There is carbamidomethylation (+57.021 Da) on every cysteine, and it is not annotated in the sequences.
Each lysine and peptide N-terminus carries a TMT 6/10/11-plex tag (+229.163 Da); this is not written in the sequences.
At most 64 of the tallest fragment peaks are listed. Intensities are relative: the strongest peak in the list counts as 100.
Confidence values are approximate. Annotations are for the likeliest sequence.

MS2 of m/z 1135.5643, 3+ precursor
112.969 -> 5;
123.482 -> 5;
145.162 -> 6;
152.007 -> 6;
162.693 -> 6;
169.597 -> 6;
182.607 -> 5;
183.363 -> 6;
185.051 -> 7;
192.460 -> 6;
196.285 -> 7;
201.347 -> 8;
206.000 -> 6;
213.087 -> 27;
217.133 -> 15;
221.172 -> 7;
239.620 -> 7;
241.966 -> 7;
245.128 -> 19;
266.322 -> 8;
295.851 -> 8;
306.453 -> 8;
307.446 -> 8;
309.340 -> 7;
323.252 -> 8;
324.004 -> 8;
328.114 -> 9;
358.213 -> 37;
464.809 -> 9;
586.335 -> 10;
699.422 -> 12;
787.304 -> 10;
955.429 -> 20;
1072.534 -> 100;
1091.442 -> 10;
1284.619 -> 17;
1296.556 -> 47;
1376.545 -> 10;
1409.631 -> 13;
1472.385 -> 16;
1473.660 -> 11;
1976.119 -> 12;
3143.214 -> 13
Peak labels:
- 328.11: internal DPD
- 358.21: internal LPF
- 586.34: b3
- 699.42: b4
- 955.43: y8
- 1072.53: b7
- 1284.62: b9
- 1296.56: y11
- 1409.63: y12
Suggested sequence: EVQLEEDPDLQLPFLLPEDGYSCDVVR, 90%
PTMs: only the fixed ones
Chemical formula: C148[13C]4H235N34[15N]O51S
Intensity explained: 46%
Bond coverage: 7 of 26
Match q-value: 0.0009
From protein: Afadin (AFDN, P55196)
Position in protein: 920-946
Organism: Homo sapiens
Observed mass: 3403.671 Da
Order not fixed by the main ion series: E1-Q3, E5-D7, P8-D9, L10-L15, P17-D19, G20-R27

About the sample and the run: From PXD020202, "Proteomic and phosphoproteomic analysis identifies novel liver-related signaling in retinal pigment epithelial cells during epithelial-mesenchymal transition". The sample was taken from Homo sapiens. Sample details: strain: hiPSC-derived retinal pigment epithelium (from IMR-90 fibroblast iPSCs); material: cells. The digesting enzyme was trypsin. These spectra were measured on Q Exactive. The software merged each recognised isotope cluster into one peak at charge 1.